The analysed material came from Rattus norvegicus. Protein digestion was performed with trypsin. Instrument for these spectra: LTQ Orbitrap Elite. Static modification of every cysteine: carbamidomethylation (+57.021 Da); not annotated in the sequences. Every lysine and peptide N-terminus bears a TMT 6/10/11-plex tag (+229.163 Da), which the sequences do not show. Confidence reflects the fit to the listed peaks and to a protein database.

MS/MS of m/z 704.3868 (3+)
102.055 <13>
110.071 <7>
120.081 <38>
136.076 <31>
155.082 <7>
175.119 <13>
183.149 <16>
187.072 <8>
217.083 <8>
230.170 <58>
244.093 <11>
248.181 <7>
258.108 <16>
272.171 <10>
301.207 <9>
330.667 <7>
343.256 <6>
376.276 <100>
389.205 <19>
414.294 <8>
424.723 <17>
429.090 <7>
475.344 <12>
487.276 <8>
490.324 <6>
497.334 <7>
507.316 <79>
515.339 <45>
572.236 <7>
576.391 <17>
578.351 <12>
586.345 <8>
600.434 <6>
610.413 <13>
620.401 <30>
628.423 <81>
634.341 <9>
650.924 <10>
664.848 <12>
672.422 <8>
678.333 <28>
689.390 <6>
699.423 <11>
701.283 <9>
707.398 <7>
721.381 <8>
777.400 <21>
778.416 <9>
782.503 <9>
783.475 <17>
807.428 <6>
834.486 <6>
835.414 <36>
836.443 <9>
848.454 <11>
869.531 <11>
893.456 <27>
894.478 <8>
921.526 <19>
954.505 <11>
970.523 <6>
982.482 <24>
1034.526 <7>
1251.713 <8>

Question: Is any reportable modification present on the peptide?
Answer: None to report.

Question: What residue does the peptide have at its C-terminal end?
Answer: Lysine (K).

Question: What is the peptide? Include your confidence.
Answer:
- ALTLPGSSENEYIMK [99%]

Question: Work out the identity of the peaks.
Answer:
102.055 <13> E immonium
110.071 <7> ?
120.081 <38> ?
136.076 <31> Y immonium
155.082 <7> internal PG
175.119 <13> ?
183.149 <16> ?
187.072 <8> ?
217.083 <8> internal SE
230.170 <58> cleaved tag
244.093 <11> internal EN
248.181 <7> ?
258.108 <16> ?
272.171 <10> ?
301.207 <9> b1
330.667 <7> ?
343.256 <6> ?
376.276 <100> y1
389.205 <19> ?
414.294 <8> b2
424.723 <17> ?
429.090 <7> ?
475.344 <12> ?
487.276 <8> ?
490.324 <6> ?
497.334 <7> b3-H2O
507.316 <79> y2
515.339 <45> b3
572.236 <7> ?
576.391 <17> ?
578.351 <12> ?
586.345 <8> ?
600.434 <6> ?
610.413 <13> b4-H2O
620.401 <30> y3
628.423 <81> b4
634.341 <9> ?
650.924 <10> ?
664.848 <12> ?
672.422 <8> ?
678.333 <28> ?
689.390 <6> ?
699.423 <11> ?
701.283 <9> ?
707.398 <7> ?
721.381 <8> ?
777.400 <21> ?
778.416 <9> ?
782.503 <9> b6
783.475 <17> ?
807.428 <6> ?
834.486 <6> ?
835.414 <36> ?
836.443 <9> ?
848.454 <11> ?
869.531 <11> b7
893.456 <27> ?
894.478 <8> ?
921.526 <19> ?
954.505 <11> ?
970.523 <6> ?
982.482 <24> ?
1034.526 <7> ?
1251.713 <8> ?

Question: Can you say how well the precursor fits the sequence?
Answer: The calculated m/z equals 704.3868; accordingly, the error equals 0.0 ppm.